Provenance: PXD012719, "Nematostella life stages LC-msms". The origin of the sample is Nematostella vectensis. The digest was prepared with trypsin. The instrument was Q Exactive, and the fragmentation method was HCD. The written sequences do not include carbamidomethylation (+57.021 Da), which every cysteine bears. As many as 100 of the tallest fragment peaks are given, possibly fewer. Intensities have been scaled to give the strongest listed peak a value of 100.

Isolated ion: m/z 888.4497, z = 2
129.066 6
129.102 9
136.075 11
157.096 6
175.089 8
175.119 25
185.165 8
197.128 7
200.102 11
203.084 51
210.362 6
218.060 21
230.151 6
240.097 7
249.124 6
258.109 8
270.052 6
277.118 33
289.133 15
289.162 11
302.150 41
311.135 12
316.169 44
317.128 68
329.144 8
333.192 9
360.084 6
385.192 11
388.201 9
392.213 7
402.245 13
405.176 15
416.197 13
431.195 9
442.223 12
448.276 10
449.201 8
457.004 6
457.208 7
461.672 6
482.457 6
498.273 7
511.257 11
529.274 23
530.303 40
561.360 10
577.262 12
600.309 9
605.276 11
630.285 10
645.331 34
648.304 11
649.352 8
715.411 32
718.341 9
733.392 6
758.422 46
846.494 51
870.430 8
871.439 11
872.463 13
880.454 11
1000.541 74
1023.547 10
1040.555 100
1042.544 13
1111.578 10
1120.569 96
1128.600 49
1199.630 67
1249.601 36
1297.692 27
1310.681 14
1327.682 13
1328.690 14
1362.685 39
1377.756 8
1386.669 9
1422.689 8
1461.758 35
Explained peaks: 175.119 = y1, 289.162 = y2, 402.245 = y3, 530.303 = y4, 645.331 = y5, 758.422 = y6, 1000.541 = y8, 1128.600 = y9, 1199.630 = y10, 1327.682 = y11, 449.201 = b4, 577.262 = b5, 648.304 = b6, 870.430 = y7-NH3, 1111.578 = y9-NH3, 1310.681 = y11-NH3, 302.150 = b3-H2O, 431.195 = b4-H2O, 630.285 = b6-H2O, 871.439 = b8-H2O, 311.135 = internal-EQA-H2O, 329.144 = internal-EQA, 405.176 = internal-FEQ, 1328.690 = y11 iso1
Proposed peptide: ATFEQAQIELDQLNR
Chance of being right: 99%
Modifications: none
Molecular formula: C76H122N22O27
Protein: Tumor susceptibility gene 101 protein (NEMVEDRAFT_v1g244032, A7SAT5)
Observed mass: 1774.885 Da
Order taken from the database: A1-E4, I8-E9